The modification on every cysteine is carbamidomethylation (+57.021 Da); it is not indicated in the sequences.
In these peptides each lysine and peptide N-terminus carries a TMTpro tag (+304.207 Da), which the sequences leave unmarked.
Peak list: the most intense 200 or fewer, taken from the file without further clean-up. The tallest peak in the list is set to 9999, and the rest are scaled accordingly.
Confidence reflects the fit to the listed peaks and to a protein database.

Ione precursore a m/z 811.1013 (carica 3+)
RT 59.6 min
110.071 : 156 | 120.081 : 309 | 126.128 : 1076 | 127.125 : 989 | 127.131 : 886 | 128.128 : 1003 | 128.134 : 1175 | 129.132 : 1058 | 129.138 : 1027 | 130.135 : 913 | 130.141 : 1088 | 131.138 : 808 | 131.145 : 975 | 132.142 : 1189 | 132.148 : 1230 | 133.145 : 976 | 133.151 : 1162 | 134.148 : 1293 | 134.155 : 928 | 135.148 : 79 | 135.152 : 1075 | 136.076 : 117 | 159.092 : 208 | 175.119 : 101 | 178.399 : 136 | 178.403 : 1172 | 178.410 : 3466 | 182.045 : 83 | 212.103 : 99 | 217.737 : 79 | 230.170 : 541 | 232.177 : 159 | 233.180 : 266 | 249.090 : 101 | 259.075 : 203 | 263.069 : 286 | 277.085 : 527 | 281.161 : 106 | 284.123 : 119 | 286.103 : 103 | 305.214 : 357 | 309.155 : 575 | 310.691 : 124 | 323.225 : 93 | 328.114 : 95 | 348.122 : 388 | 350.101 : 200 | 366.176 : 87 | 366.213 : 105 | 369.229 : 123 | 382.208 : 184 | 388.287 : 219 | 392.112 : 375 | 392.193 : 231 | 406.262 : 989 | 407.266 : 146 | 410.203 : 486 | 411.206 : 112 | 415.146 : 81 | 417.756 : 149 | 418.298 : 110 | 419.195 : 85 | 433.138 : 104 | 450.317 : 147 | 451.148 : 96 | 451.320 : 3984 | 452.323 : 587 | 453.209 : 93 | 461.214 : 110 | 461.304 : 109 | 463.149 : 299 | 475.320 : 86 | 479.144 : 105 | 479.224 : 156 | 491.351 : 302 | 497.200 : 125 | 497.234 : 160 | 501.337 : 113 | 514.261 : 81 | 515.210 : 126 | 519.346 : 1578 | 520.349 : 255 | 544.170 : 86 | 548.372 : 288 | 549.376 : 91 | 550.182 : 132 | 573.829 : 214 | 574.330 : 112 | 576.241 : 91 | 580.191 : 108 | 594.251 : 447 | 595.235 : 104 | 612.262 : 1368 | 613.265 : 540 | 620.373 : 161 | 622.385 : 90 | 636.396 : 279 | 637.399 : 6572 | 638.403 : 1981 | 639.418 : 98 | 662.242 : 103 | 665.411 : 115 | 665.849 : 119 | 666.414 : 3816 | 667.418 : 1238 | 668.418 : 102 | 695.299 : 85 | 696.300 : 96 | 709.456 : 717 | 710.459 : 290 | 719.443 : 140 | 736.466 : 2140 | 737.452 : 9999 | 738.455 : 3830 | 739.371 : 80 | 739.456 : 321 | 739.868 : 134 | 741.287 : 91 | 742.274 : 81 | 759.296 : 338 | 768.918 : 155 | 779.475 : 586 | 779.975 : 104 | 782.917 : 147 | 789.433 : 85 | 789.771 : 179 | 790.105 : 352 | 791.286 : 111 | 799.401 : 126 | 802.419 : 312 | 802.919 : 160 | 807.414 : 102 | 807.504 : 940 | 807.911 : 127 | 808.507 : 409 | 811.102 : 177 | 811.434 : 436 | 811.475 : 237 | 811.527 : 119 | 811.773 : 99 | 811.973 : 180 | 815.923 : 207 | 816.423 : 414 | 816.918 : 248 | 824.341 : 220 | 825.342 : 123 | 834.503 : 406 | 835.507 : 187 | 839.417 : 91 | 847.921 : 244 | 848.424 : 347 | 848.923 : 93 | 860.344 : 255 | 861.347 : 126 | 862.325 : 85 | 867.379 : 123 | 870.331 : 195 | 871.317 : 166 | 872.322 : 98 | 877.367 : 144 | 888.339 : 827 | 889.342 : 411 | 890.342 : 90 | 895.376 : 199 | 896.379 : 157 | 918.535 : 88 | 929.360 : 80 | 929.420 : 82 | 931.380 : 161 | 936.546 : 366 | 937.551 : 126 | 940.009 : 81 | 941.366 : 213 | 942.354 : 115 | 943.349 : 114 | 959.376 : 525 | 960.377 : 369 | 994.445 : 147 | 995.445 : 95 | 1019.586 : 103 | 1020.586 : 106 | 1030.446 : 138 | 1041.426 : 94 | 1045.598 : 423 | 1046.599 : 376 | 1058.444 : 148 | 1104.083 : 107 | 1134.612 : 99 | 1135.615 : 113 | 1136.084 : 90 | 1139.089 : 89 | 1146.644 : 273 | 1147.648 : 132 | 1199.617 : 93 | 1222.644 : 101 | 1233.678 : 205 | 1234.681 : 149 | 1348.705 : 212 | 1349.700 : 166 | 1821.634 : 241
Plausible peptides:
- TIFAPPNTSDM[Oxidation]EAVWK	99%
Backbone bonds with an ion: 14 of 15
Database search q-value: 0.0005
Measured neutral mass: 2430.282 Da
Termini: one end was not made by the enzyme
Matched peaks: y1 451.320 | y2 637.399 | y3 736.466 | y4 807.504 | y5 936.546 | y11 2+ 799.401 | y12 2+ 847.921 | b1 406.262 | b2 519.346 | b3 666.414 | b4 737.452 | b5 834.503 | b7 1045.598 | b8 1146.644 | b9 1233.678 | b10 1348.705 | y2-NH3 620.373 | y2-NH3 2+ 310.691 | y5-H2O 918.535 | y6-CH4SO 1019.586 | y7-CH4SO 1134.612 | y12-CH4SO 2+ 815.923 | b2-H2O 501.337 | b4-H2O 719.443 | a2 491.351 | a4 709.456 | p 3+ 811.102 | int(PN) 212.103 | int(M[Oxidation]E-CO) 249.090 | int(M[Oxidation]E-H2O) 259.075 | int(DM[Oxidation]) 263.069 | int(M[Oxidation]E) 277.085 | int(PPN) 309.155 | int(M[Oxidation]EA) 348.122 | int(SDM[Oxidation]) 350.101 | int(DM[Oxidation]E) 392.112 | int(PPNT) 410.203 | int(TSDM[Oxidation]) 451.148 | int(DM[Oxidation]EA) 463.149 | int(SDM[Oxidation]E) 479.144 | int(PPNTS) 497.234 | int(PNTSD) 515.210 | int(PPNTSD) 612.262 | int(PNTSDM[Oxidation]) 662.242 | imm F 120.081 | imm W 159.092 | whole tag 305.214 | reporter 126.128 | reporter 127.125 | reporter 127.131 | reporter 128.128 | reporter 128.134 | reporter 129.132 | reporter 129.138 | reporter 130.135 | reporter 130.141 | reporter 131.138 | reporter 131.145 | reporter 132.142 | reporter 132.148 | reporter 133.145 | reporter 133.151 | reporter 134.148 | reporter 134.155 | reporter 135.148 | reporter 135.152 | b1 iso1 407.266 | int(PPNT) iso1 411.206 | y1 iso1 452.323 | b2 iso1 520.349 | int(PPNTSD) iso1 613.265 | y2 iso1 638.403 | b3 iso1 667.418 | b3 iso2 668.418 | a4 iso1 710.459 | b4 iso1 738.455 | b4 iso2 739.456 | y4 iso1 808.507 | p 3+ iso1 811.434 | p 3+ iso2 811.773 | b5 iso1 835.507 | y12 2+ iso1 848.424 | y12 2+ iso2 848.923 | y5 iso1 937.551 | y6-CH4SO iso1 1020.586 | b7 iso1 1046.599 | y7-CH4SO iso1 1135.615 | b8 iso1 1147.648 | b9 iso1 1234.681 | b10 iso1 1349.700

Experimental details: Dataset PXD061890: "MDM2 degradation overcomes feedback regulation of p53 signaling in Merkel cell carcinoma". Species sampled: Homo sapiens. Protease: trypsin. How were the spectra acquired? On Orbitrap Fusion Lumos, using HCD.